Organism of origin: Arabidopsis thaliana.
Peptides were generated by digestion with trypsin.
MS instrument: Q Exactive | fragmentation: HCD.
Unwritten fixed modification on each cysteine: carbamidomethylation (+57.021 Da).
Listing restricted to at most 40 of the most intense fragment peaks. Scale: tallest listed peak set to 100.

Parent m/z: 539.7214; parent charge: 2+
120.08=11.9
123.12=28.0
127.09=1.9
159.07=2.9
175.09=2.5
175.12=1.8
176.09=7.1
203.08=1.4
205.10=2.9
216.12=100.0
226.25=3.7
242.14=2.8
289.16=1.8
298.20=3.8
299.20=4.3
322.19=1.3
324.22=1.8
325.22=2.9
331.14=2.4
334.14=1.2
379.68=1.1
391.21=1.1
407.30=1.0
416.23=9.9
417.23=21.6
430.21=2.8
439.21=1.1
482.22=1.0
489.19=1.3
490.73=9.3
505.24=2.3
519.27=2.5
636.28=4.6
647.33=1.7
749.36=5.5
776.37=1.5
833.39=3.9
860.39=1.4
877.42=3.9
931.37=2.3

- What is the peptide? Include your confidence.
  * FGEQQS(+79.97)FR: 0.99

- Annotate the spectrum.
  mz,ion
175.12,y1
322.19,y2
489.19,y3
931.37,y7
205.10,b2
334.14,b3
391.21,y3-H3PO4
519.27,y4-H3PO4
647.33,y5-H3PO4
776.37,y6-H3PO4
833.39,y7-H3PO4
490.73,p-H3PO4^2
120.08,imm(F)
Another precursor seems to contribute: AMQLMTDNR, charge 2, m/z 540.25; its peaks: b2 203.08, y2 289.16, b3 331.14, y4 505.24, y5 636.28, y6 749.36, y7 877.42